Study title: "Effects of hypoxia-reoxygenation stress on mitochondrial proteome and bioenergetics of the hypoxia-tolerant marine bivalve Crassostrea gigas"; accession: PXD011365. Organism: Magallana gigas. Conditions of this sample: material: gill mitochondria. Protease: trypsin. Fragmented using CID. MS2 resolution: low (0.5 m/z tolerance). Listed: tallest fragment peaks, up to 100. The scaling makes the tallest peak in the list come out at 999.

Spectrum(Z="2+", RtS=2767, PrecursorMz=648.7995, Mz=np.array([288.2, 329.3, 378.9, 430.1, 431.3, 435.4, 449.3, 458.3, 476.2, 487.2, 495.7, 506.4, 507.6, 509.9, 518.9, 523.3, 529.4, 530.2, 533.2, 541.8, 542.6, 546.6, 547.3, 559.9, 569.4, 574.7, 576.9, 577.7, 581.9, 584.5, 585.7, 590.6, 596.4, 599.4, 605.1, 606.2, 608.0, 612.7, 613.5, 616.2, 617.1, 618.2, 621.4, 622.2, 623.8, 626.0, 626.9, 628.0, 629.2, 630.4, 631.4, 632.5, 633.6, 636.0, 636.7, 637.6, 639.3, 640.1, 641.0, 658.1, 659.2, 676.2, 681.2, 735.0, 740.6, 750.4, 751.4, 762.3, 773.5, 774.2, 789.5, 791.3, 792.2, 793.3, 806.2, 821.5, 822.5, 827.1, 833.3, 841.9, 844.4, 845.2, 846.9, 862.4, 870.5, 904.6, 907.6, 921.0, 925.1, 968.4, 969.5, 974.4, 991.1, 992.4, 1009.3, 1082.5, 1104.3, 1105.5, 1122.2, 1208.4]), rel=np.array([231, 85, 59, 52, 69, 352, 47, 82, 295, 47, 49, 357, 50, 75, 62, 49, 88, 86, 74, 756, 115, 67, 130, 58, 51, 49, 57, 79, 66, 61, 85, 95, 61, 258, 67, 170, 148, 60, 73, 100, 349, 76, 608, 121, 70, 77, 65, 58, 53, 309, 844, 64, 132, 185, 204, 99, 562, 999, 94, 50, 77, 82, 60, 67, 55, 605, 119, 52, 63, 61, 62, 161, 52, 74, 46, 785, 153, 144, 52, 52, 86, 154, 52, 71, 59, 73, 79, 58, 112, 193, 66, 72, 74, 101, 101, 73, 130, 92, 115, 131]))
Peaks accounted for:
ion	m/z
precursor-H2O^2	640.1
y(7)	821.5
y(9)^2	541.8
y(5)	621.4
y(6)	750.4
y(4)	506.4
y(3)	435.4
b(4)	476.2
y(10)^2	599.4
y(2)	288.2
y(8)	968.4
b(7)	791.3
b(8)-NH3	845.2
y(7) iso1	822.5
b(5)	547.3
y(5) iso1	622.2
y(6) iso1	751.4
b(9)-NH3	992.4
b(9)	1009.3
b(8)-H2O	844.4
b(3)	329.3
b(6)	676.2
b(4)-H2O	458.3
b(6)-NH3	659.2
y(9)	1082.5
b(8)	862.4
y(8) iso1	969.5
b(7) iso1	792.2
Candidates:
1) VDNM[Oxidation]AEDAFLR	99%
PTMs: oxidation on M4
Elemental formula: C54H85N15O20S
Error: +2.2 ppm
Backbone bonds with an ion: 9 of 10
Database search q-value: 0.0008
Organism: Magallana gigas
Observed mass: 1295.584 Da
Order not shown by the fragments: L10-R11